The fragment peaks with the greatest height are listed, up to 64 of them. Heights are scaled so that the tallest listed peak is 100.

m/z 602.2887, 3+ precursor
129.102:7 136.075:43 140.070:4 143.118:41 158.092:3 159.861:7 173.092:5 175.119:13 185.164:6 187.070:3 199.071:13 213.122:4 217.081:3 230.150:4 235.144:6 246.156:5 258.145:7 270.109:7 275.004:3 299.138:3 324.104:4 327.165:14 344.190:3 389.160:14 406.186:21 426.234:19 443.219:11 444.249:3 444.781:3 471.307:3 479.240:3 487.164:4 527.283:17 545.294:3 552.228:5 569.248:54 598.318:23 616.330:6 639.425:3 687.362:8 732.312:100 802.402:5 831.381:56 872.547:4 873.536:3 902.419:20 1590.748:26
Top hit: (+57.02)-LSSVTAADTAVYYC(+57.02)AR (70%)
Neutral mass: 1803.844 Da
Assignments:
ion	m/z
y1	175.119
y2	246.156
y3	406.186
y4	569.248
y5	732.312
y6	831.381
y7	902.419
b2	258.145
b4	444.249
b5	545.294
b6	616.330
b7	687.362
y1-NH3	158.092
y3-NH3	389.160
y4-NH3	552.228
b3-H2O	327.165
b4-H2O	426.234
b5-H2O	527.283
b6-H2O	598.318
a1	143.118
a2	230.150
internal TA	173.092
internal AD	187.070
internal DT-H2O	199.071
internal DT	217.081
internal YC(+57.02)	324.104
internal YYC(+57.02)	487.164
imm Y	136.075

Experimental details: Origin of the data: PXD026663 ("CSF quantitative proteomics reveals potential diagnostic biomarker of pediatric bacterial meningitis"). The analysed material came from Homo sapiens. Experimental condition: material: cerebrospinal fluid. The proteins were cleaved with trypsin. Source instrument: Q Exactive. Fragment m/z values are singly charged equivalents where a charge could be assigned, and as recorded otherwise.